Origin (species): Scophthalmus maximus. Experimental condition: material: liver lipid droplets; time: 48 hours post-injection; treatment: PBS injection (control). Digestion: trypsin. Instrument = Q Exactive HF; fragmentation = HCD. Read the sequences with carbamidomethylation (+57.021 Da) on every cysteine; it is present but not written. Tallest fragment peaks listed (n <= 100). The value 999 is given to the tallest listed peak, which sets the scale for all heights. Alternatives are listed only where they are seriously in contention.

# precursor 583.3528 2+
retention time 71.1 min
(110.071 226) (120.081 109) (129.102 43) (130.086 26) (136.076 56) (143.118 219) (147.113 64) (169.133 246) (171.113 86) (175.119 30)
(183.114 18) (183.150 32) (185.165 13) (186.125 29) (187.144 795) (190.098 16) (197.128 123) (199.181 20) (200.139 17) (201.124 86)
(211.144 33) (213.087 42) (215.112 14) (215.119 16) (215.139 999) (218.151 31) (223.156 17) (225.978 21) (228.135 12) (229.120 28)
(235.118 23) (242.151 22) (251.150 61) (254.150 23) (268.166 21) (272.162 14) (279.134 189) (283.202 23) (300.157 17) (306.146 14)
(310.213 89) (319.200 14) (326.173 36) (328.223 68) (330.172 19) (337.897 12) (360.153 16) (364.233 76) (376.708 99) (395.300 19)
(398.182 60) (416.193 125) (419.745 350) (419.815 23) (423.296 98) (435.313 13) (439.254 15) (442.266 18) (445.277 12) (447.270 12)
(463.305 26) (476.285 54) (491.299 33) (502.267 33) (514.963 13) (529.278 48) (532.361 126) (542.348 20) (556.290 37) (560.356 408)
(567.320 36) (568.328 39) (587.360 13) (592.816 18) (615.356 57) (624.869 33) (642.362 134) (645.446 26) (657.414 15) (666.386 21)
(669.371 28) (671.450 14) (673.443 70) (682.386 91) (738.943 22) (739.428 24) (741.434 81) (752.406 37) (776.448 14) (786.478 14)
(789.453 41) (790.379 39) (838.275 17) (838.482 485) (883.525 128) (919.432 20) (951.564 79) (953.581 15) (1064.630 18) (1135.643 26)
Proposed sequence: TLLPVLLHPY
Chance of being right: 99%
Elemental formula: C58H92N12O13 | Mass error: +0.3 ppm | Share of listed intensity explained: 63% | Backbone bonds with an ion: 7 of 9 | Peptide ends: one end was not made by the enzyme | Order not shown by the fragments: T1-L2, P9-Y10
Peak labels:
279.134 → y2+ +PY
416.193 → y3+ +H
529.278 → y4+ +L
642.362 → y5+ +L
741.434 → y6+ +V
838.482 → y7+ +P
419.745 → y7++
951.564 → y8+ +L
476.285 → y8++
215.139 → b2+ +TL
328.223 → b3+ +L
398.182 → y3-H2O+
197.128 → b2-H2O+
310.213 → b3-H2O+
187.144 → a2+
183.150 → LP-CO internal
211.144 → LP internal
223.156 → LH-CO internal
235.118 → HP internal
251.150 → LH internal
364.233 → LLH internal
423.296 → LLPV internal
463.305 → VLLH internal
560.356 → PVLLH internal
110.071 → H immonium
136.076 → Y immonium